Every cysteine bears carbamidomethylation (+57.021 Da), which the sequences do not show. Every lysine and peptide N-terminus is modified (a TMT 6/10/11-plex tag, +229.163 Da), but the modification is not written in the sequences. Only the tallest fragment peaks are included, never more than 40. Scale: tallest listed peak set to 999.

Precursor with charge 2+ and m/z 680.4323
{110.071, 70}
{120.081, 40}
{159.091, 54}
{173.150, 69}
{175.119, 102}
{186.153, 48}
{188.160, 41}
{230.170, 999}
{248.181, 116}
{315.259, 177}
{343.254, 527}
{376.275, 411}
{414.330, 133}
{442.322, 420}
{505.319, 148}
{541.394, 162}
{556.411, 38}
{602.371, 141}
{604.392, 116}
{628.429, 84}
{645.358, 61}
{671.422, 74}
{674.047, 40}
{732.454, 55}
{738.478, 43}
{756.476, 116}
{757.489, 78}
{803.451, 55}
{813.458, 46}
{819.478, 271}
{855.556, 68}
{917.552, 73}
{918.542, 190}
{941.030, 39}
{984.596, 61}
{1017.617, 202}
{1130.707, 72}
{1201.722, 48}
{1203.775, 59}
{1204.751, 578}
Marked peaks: 230.170 is intact tag | 315.259 is a1 | 343.254 is b1 | 376.275 is y1 | 414.330 is a2 | 442.322 is b2 | 505.319 is y2 | 541.394 is b3 | 604.392 is y3 | 628.429 is b4 | 671.422 is precursor-H2O^2 | 732.454 is y4 | 738.478 is b5-H2O | 756.476 is b5 | 819.478 is y5 | 855.556 is b6 | 918.542 is y6 | 984.596 is b7 | 1017.617 is y7
Candidate: LVVSQVEK - 99%
Modified residues: only the fixed ones
Molecular formula: C56[13C]8H112N12[15N]2O17
Precursor error: -2.8 ppm
Matched intensity: 69%
Neutral mass: 1358.850 Da

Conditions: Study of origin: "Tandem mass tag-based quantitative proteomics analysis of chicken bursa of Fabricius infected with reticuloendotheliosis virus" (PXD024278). organism=Gallus gallus. Conditions of this sample: strain: specific-pathogen-free chicken; material: bursa of Fabricius; fraction: 5. The enzyme used for digestion was trypsin. Fragment spectra were generated by HCD and measured on Q Exactive Plus.